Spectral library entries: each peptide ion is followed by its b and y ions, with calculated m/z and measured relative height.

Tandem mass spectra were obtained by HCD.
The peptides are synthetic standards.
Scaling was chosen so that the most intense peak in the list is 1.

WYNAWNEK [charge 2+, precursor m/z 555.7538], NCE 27
761.358 1.00 = y6
924.421 0.44 = y7
647.315 0.26 = y5
390.198 0.24 = y3
350.150 0.18 = b2
576.278 0.18 = y4
147.113 0.06 = y1
276.155 0.06 = y2
464.193 0.06 = b3
964.395 0.06 = b7
535.230 0.03 = b4

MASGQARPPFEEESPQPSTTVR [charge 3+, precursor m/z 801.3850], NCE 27
660.367 1.00 = y6
885.479 0.78 = y8
1100.535 0.75 = y20^2
1101.553 0.41 = y10
443.243 0.36 = y8^2
702.335 0.32 = b7
972.511 0.24 = y9
964.479 0.22 = y17^2
1057.019 0.21 = y19^2
1136.054 0.21 = y21^2
1517.669 0.20 = b14
203.085 0.19 = b2
850.910 0.19 = y15^2
759.338 0.11 = b14^2
330.687 0.10 = y6^2
486.759 0.10 = y9^2
788.426 0.10 = y7
1430.637 0.10 = b13
1028.508 0.09 = y18^2
715.822 0.08 = b13^2
1172.552 0.08 = b11
928.961 0.07 = y16^2
290.117 0.06 = b3
651.301 0.06 = b12^2
1043.509 0.06 = b10
563.315 0.05 = y5
1230.596 0.05 = y11
1301.594 0.05 = b12
175.119 0.04 = y1
586.779 0.04 = b11^2
475.197 0.03 = b5
871.894 0.03 = b16^2
375.235 0.02 = y3
476.283 0.02 = y4
546.234 0.02 = b6
807.865 0.02 = b15^2
1359.639 0.02 = y12
347.138 0.01 = b4
1742.780 0.01 = b16

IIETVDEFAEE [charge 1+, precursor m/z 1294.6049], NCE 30
227.175 1.00 = b2
457.266 0.74 = b4
356.218 0.71 = b3
671.361 0.47 = b6
800.404 0.33 = b7
556.334 0.22 = b5
947.472 0.12 = b8
148.060 0.09 = y1

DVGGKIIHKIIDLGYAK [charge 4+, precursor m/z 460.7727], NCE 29
542.663 1.00 = y15^3
438.235 0.16 = y4
215.103 0.09 = b2
551.319 0.09 = y5
779.430 0.09 = y7
579.338 0.08 = y10^2
666.346 0.06 = y6
892.514 0.06 = y8
147.113 0.05 = y1
218.150 0.05 = y2
510.808 0.05 = y9^2
645.382 0.05 = b12^2
692.422 0.05 = y12^2
635.880 0.04 = y11^2
381.213 0.03 = y3
523.656 0.03 = y14^3
587.869 0.03 = b11^2
430.591 0.02 = b12^3
504.648 0.02 = y13^3
531.327 0.02 = b10^2
575.686 0.02 = y16^3
570.325 0.01 = b6
730.435 0.01 = b14^2
1020.609 0.01 = y9

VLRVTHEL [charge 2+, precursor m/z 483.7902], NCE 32
353.722 1.00 = b6^2
418.243 0.96 = b7^2
706.436 0.70 = b6
569.377 0.59 = b5
369.261 0.13 = b3
132.102 0.10 = y1
398.203 0.10 = y3
754.421 0.08 = y6
867.505 0.07 = y7
468.329 0.06 = b4
261.145 0.05 = y2
835.478 0.05 = b7
213.160 0.04 = b2
434.256 0.04 = y7^2
499.251 0.03 = y4
377.714 0.02 = y6^2
598.320 0.02 = y5
285.192 0.01 = b5^2

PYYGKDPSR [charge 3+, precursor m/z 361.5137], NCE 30
359.204 1.00 = y3
659.347 0.28 = y6
175.119 0.16 = y1
180.106 0.14 = y3^2
474.231 0.13 = y4
261.123 0.12 = b2
262.151 0.12 = y2
411.709 0.12 = y7^2
330.177 0.07 = y6^2
362.669 0.05 = b6^2
822.410 0.05 = y7
301.666 0.04 = y5^2
493.241 0.04 = y8^2
424.187 0.03 = b3
481.208 0.03 = b4
602.326 0.03 = y5

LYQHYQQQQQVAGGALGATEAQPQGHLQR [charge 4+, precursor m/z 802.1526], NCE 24
881.453 1.00 = y18^2
845.935 0.61 = y17^2
673.318 0.49 = b10^2
930.987 0.34 = y19^2
722.852 0.29 = b11^2
835.453 0.27 = y7
696.853 0.24 = y13^2
609.289 0.22 = b9^2
995.017 0.19 = y20^2
817.424 0.14 = y16^2
758.371 0.13 = b12^2
753.395 0.12 = y14^2
833.394 0.11 = b6
961.453 0.11 = b7
1089.511 0.11 = b8
545.259 0.10 = b8^2
788.913 0.07 = y15^2
1217.570 0.07 = b9
963.512 0.06 = y8
1034.549 0.06 = y9
850.911 0.05 = b15^2
632.823 0.04 = y11^2
668.342 0.04 = y12^2
815.392 0.04 = b14^2
1059.046 0.04 = y21^2
175.119 0.03 = y1
418.230 0.03 = y7^2
481.230 0.03 = b7^2
517.778 0.03 = y9^2
542.272 0.03 = b4
705.336 0.03 = b5
907.453 0.03 = b16^2
1163.592 0.03 = y10
1264.639 0.03 = y11
1345.628 0.03 = b10
1392.698 0.03 = y13
277.155 0.02 = b2
303.178 0.02 = y2
416.262 0.02 = y3
582.299 0.02 = y10^2
610.342 0.02 = y5
786.881 0.02 = b13^2
971.482 0.02 = b18^2
587.971 0.01 = y18^3
791.739 0.01 = y23^3
935.963 0.01 = b17^2

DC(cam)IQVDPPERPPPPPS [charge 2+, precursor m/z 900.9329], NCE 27
1070.563 1.00 = y10
276.065 0.29 = b2
1185.590 0.25 = y11
517.208 0.24 = b4
591.314 0.23 = y6
616.276 0.17 = b5
389.149 0.16 = b3
397.208 0.14 = y4
1210.552 0.14 = b10
535.785 0.10 = y10^2
731.303 0.09 = b6
300.155 0.07 = y3
973.510 0.07 = y9
751.359 0.06 = b13^2
1284.658 0.06 = y12
494.261 0.05 = y5
747.415 0.05 = y7
799.885 0.04 = b14^2
702.832 0.03 = b12^2
848.412 0.03 = b15^2
203.103 0.02 = y2
654.306 0.02 = b11^2
876.457 0.02 = y8
706.862 0.01 = y13^2
1412.717 0.01 = y13

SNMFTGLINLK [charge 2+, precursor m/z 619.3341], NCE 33
202.082 1.00 = b2
758.477 0.56 = y7
905.545 0.41 = y8
657.429 0.28 = y6
333.123 0.23 = b3
374.240 0.22 = y3
1036.586 0.15 = y9
487.324 0.12 = y4
147.113 0.08 = y1
260.197 0.05 = y2
600.408 0.04 = y5
480.191 0.01 = b4

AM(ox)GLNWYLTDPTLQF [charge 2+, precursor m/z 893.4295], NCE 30
294.145 1.00 = y2
605.329 0.69 = y5
166.086 0.49 = y1
689.308 0.43 = b6
852.371 0.37 = b7
1181.530 0.34 = b10
503.228 0.26 = b5
276.101 0.25 = b3
965.455 0.21 = b8
219.080 0.18 = b2
389.185 0.16 = b4
407.229 0.16 = y3
1066.503 0.13 = b9
720.356 0.10 = y6
1379.630 0.07 = b12

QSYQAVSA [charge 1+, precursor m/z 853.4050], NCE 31
379.161 1.00 = b3
578.257 0.45 = b5
216.098 0.41 = b2
507.220 0.24 = b4
677.325 0.20 = b6

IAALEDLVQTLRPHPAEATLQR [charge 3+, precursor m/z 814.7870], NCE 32
1037.556 1.00 = y18^2
185.128 0.83 = b2
256.166 0.82 = b3
973.034 0.76 = y17^2
809.445 0.62 = y14^2
1129.616 0.62 = y20^2
858.979 0.61 = y15^2
915.521 0.48 = y16^2
1094.098 0.47 = y19^2
498.292 0.29 = b5
1165.135 0.26 = y21^2
745.415 0.24 = y13^2
885.479 0.20 = y8
1119.591 0.14 = y10
638.349 0.13 = y11^2
613.319 0.11 = b6
175.119 0.10 = y1
369.250 0.10 = b4
588.346 0.10 = y5
443.243 0.09 = y8^2
694.891 0.09 = y12^2
717.389 0.04 = y6
788.426 0.04 = y7
560.299 0.03 = y10^2
726.403 0.03 = b7
779.441 0.03 = b14^2
1557.875 0.02 = b14
1323.763 0.01 = b12